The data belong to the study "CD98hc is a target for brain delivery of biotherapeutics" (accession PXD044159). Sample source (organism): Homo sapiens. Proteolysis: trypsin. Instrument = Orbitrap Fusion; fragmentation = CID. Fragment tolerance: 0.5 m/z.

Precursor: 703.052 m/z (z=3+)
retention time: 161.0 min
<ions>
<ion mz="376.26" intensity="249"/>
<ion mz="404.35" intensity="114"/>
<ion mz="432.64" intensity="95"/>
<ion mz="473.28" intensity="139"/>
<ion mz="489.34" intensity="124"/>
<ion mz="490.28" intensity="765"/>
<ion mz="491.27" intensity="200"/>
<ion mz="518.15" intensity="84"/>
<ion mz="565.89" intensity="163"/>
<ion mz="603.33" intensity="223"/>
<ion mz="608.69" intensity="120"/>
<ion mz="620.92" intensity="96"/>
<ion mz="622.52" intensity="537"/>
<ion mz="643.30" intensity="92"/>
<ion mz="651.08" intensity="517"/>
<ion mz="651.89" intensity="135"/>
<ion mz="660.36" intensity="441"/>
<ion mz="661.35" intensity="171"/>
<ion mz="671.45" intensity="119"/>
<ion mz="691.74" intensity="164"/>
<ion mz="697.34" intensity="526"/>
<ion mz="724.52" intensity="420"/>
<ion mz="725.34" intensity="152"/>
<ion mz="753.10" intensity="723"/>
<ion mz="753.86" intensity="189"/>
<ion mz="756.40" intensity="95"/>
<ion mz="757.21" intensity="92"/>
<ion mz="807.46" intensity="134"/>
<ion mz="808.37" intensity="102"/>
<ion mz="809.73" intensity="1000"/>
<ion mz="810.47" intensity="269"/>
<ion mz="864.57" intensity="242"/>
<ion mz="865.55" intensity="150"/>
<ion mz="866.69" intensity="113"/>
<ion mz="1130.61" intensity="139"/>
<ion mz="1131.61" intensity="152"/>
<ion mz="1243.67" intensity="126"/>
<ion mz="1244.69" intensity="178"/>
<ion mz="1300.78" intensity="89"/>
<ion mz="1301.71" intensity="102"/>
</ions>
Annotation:
809.73	b15++
490.28	y2+
753.10	b14++
622.52	b11++
697.34	p-H2O+++
651.08	b12++
660.36	y4+
724.52	b13++
376.26	y1+
864.57	y6+
603.33	y3+
491.27	y2+ M+1
661.35	y4+ M+1
565.89	b10++
865.55	y6+ M+1
1130.61	b10+
807.46	y5+
1243.67	b11+
489.34	y7++
404.35	y5++
756.40	b6+
643.30	y4-NH3+
518.15	y8++
Ranked matches:
  (tmt)-IGPAGMGMEGIGFGINK(tmt): confident, 99%
Explained intensity: 76%; Bonds covered: 9 of 16; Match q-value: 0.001; Protein: Heterogeneous nuclear ribonucleoprotein M (HNRNPM, P52272); Location: 329-345; Cleavage: one end was not made by the enzyme